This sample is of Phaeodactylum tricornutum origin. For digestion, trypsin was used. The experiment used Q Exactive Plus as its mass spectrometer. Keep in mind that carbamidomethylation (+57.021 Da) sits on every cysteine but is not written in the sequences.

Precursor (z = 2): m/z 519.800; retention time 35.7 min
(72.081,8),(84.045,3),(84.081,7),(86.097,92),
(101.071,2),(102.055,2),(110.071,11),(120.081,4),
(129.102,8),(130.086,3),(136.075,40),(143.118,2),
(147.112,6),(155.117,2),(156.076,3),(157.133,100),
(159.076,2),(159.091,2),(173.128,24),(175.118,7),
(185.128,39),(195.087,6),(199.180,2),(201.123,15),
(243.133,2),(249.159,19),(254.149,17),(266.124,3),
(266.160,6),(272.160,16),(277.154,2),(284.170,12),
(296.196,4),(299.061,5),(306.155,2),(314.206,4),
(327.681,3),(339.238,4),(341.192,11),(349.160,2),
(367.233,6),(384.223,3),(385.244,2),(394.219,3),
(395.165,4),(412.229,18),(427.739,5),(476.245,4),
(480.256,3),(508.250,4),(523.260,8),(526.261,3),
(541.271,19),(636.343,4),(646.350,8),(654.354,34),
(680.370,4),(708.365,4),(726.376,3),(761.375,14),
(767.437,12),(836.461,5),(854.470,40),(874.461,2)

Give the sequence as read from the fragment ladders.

Precursor m/z 519.800, charge 2+, neutral mass 1037.585 Da.

y ladder, read from the C-terminal end, beginning with water plus a proton (19.018):
y1 147.112: +128.094 = K
y2 284.170: +137.058 = H
y3 341.192: +57.022 = G
y4 412.229: +71.037 = A
y5 541.271: +129.042 = E
y6 654.354: +113.083 = L/I
y7 767.437: +113.083 = L/I
y8 854.470: +87.033 = S
From the last y ion to the whole peptide (MH+): 184.12 = possibly A + L/I

From a start of one proton (1.007), the b ions read from the N-terminal end:
b2 185.128: +184.121 = possibly A + L/I
b3 272.160: +87.032 = S
b4 385.244: +113.084 = L/I

Reading, N- to C-terminus: <gap 184.121>SLLEAGHK (unresolved stretches are given as masses). Mass does not tell L from I, so L stands for either.

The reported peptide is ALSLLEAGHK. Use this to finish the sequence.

184.121 Da is AL, whose residues add up to 184.121.
Its calculated mass is 1037.587 Da, and the precursor gives 1037.585.

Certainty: 99%
Annotated peaks:
157.133  a2
86.097  immonium L/I
854.470  y8
185.128  b2
654.354  y6
173.128  int LS-CO
541.271  y5
412.229  y4
254.149  b3-H2O
272.160  b3
201.123  int LS
284.170  y2
767.437  y7
341.192  y3
110.071  immonium H
129.102  y1-H2O
523.260  y5-H2O
84.081  immonium K-NH3
147.112  y1
266.160  y2-H2O
195.087  int GH
367.233  b4-H2O
836.461  y8-H2O
427.739  y8²⁺
395.165  int EAGH
636.343  y6-H2O
314.206  int LSL
296.196  int LSL-H2O
266.124  int AGH
327.681  y6²⁺
130.086  y1-NH3
384.223  y7²⁺
394.219  y4-H2O
84.045  immonium E-H2O
385.244  b4
102.055  immonium E
243.133  int LE